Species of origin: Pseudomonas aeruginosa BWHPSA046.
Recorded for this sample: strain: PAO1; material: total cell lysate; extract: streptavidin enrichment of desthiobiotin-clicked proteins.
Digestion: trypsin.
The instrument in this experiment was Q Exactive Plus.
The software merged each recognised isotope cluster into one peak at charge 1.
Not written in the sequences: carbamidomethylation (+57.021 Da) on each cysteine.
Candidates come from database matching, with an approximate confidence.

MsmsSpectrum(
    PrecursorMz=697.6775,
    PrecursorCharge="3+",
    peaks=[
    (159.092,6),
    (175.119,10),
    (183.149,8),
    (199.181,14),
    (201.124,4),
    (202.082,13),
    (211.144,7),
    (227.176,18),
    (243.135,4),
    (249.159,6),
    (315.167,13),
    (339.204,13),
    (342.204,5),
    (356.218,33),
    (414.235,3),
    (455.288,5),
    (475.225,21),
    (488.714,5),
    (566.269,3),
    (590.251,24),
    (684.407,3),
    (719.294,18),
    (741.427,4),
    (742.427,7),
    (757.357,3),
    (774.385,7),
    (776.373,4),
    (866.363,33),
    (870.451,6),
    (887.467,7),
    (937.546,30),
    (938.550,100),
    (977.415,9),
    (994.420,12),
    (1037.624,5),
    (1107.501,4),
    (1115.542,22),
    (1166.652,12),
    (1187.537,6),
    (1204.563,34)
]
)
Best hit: SNLVGM(ox)GVLPLQFEDGQDR, probability 0.99
Mods: oxidation on M6
Molecular formula: C89H143N25O31S
Intensity explained: 46%
From protein: Aconitate hydratase (acnA, A0ABD7K895)
Precursor neutral mass: 2090.011 Da
Marked peaks: y1 175.119, LP-CO internal 183.149, b2 202.082, LP internal 211.144, b3 315.167, PLQ internal 339.204, b4 414.235, y4 475.225, y8-H2O^2 488.714, y5 590.251, y6 719.294, b8-NH3 757.357, b8 774.385, y7 866.363, b9-NH3 870.451, b9 887.467, y8 994.420, y9 1107.501, y10-NH3 1187.537, y10 1204.563